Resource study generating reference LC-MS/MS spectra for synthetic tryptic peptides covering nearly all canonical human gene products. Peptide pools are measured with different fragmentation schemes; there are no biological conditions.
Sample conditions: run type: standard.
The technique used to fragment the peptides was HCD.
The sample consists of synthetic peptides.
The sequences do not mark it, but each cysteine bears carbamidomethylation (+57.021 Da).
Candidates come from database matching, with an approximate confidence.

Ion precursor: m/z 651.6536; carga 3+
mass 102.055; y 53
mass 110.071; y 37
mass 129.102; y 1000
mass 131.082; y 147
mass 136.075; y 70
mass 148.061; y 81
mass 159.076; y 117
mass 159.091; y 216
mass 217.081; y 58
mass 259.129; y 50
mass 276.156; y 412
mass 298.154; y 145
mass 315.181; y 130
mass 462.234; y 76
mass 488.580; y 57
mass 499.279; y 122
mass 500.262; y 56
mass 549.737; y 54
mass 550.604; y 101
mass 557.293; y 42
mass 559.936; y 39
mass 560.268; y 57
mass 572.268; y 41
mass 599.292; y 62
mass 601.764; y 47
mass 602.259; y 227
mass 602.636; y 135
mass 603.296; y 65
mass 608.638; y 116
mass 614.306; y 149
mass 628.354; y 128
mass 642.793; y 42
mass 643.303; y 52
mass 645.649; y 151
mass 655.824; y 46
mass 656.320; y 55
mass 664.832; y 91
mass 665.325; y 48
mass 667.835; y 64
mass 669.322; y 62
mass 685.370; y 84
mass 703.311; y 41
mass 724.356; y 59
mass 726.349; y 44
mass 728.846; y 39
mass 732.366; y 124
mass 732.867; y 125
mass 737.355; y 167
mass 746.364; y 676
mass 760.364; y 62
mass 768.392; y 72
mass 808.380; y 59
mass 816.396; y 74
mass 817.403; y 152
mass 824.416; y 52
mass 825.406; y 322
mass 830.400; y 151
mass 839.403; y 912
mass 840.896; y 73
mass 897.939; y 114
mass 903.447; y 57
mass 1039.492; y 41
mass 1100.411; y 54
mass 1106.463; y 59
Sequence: SAANRKGPSKDDTYWKE
Posterior probability: 0.99
Modifications: none
Formula: C84H129N25O29
Matched intensity: 53%
Bond coverage: 10 of 16
Order taken from the database: S1-A2, A3-R5, P8-K10
Peaks accounted for:
148.061 y1
276.156 y2
462.234 y3
726.349 y5
897.939 y15(2+)
159.076 b2
500.262 b5
628.354 b6
685.370 b7
499.279 b10(2+)
614.306 b12(2+)
664.832 b13(2+)
746.364 b14(2+)
839.403 b15(2+)
903.447 b16(2+)
259.129 y2-NH3
655.824 b13-H2O(2+)
656.320 b13-NH3(2+)
737.355 b14-H2O(2+)
830.400 b15-H2O(2+)
131.082 a2
645.649 p-H2O(3+)
217.081 internal DT
315.181 internal WK
102.055 immonium E
136.075 immonium Y
159.091 immonium W